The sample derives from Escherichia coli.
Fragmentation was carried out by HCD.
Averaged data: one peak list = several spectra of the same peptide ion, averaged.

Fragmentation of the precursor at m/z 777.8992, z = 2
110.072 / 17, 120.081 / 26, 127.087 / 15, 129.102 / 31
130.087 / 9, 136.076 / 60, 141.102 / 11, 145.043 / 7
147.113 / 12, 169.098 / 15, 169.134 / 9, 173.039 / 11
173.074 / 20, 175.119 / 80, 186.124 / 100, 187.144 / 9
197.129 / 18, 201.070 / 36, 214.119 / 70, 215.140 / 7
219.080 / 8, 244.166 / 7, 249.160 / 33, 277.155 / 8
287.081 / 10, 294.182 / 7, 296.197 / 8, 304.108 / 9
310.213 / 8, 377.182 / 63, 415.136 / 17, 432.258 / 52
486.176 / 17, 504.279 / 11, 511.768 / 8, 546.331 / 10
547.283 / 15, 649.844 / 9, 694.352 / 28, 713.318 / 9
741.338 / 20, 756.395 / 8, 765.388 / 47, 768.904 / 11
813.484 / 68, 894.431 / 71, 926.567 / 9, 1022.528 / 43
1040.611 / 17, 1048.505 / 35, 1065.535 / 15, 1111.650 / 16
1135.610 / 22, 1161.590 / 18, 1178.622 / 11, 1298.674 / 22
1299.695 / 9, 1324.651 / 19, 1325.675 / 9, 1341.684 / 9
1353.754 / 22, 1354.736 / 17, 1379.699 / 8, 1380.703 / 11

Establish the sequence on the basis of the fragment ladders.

The precursor, m/z 777.8992 with charge state 2+, has neutral mass 1553.784 Da.

From a start of water plus a proton (19.018), the y ions read from the C-terminal end:
y1 175.119: +156.101 = R
y ion 432.258: +257.139 = possibly E + K, or R + T (order not shown)
y ion 547.283: +115.025 = D
y ion 694.352: +147.069 = F
y ion 765.388: +71.036 = A
y ion 894.431: +129.043 = E
y ion 1065.535: +171.104 = K(+43.01)
y ion 1178.622: +113.087 = L/I
y ion 1341.684: +163.062 = Y
Delta (MH+ - last y): 213.11 = possibly G + R, or N + V (order not shown)

For the b series, read from the N-terminus and start from a proton (1.007):
b2 214.119: +213.112 = possibly G + R, or N + V (order not shown)
b3 377.182: +163.063 = Y

What the steps support is (213.112 Da)YLK(+43.01)EAFD(257.139 Da)R; they leave the rest open. Mass does not tell L from I, so L stands for either.

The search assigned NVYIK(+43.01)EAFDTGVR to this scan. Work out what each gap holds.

- NV: calculated 213.111, observed 213.112
- TGV: calculated 257.138, observed 257.139
Its calculated mass is 1553.784 Da, and the precursor gives 1553.784.

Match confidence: 0.98
What each peak is: 120.081 (Imm-F); 136.076 (Imm-Y); 175.119 (y_1); 186.124 (a_2); 214.119 (b_2); 249.160 (int YI-CO); 277.155 (int YI); 377.182 (b_3); 432.258 (y_4); 547.283 (y_5); 694.352 (y_6); 765.388 (y_7); 894.431 (y_8); 1048.505 (y_9-NH3); 1065.535 (y_9); 1161.590 (y_10-NH3); 1178.622 (y_10); 1324.651 (y_11-NH3); 1325.675 (y_11-NH3 13C); 1341.684 (y_11)